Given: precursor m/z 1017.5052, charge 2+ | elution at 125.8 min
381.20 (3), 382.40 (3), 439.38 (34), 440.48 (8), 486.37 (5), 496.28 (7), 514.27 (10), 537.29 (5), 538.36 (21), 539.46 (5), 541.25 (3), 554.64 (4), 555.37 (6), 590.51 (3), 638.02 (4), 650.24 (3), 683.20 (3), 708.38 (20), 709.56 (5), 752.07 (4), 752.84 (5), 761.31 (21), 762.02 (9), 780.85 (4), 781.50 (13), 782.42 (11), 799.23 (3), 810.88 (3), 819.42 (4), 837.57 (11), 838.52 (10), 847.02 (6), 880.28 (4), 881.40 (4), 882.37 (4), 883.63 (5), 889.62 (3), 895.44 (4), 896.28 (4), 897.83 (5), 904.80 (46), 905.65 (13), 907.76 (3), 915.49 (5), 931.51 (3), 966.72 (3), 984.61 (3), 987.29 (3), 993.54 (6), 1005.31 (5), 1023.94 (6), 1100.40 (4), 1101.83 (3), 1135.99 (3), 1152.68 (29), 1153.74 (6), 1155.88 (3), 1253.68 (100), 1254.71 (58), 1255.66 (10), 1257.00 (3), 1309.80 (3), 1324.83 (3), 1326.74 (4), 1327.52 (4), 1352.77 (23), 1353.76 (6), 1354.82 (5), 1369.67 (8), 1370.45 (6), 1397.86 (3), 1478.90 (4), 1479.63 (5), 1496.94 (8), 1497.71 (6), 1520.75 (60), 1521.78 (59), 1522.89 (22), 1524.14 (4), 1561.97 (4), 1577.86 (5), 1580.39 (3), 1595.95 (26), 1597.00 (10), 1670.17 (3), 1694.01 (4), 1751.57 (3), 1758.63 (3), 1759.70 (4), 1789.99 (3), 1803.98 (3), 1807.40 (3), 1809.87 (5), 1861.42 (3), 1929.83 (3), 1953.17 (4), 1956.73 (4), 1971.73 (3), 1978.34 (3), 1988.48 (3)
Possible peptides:
#1 LIN[Deamidated]GDPAVTEGEEGLVYTR - fairly high
PTMs: deamidation on N3; Elemental formula: C88H140N22O33; Error: +0.3 ppm; Source protein: Uncharacterized protein (A0A516EZ42); Location: 651-669; Neutral mass: 2032.996 Da; Stretches of unproven order: G4-D5, P6-A7, E10-G11, G14-L15, Y17-R19
Peaks accounted for: 1253.68 y11 | 1520.75 y14 | 1521.78 y14 isotope | 1254.71 y11 isotope | 904.80 y17++ | 439.38 y3 | 1152.68 y10 | 1595.95 b16 | 1352.77 y12 | 761.31 y14++ | 538.36 y4 | 708.38 y6 | 781.50 b8 | 837.57 y7 | 514.27 b5 | 1597.00 b16 isotope | 1496.94 b15 | 440.48 y3 isotope | 496.28 b5-H2O | 993.54 b10-H2O | 847.02 y16++ | 1153.74 y10 isotope | 1353.76 y12 isotope | 1577.86 b16-H2O | 709.56 y6 isotope | 539.46 y4 isotope | 486.37 a5 | 1326.74 b13 | 1478.90 b15-H2O | 1309.80 b13-NH3 | 1789.99 y17-H2O | 382.40 b4-NH3 | 966.72 y8 | 381.20 b4-H2O

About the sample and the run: The sample comes from Amphora coffeiformis. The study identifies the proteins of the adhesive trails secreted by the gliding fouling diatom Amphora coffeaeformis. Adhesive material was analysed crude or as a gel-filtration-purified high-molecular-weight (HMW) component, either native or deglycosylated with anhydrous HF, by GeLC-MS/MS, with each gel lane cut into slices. Conditions of this sample: material: adhesive trail material. Enzyme: trypsin. Fragment tolerance: 0.5 m/z.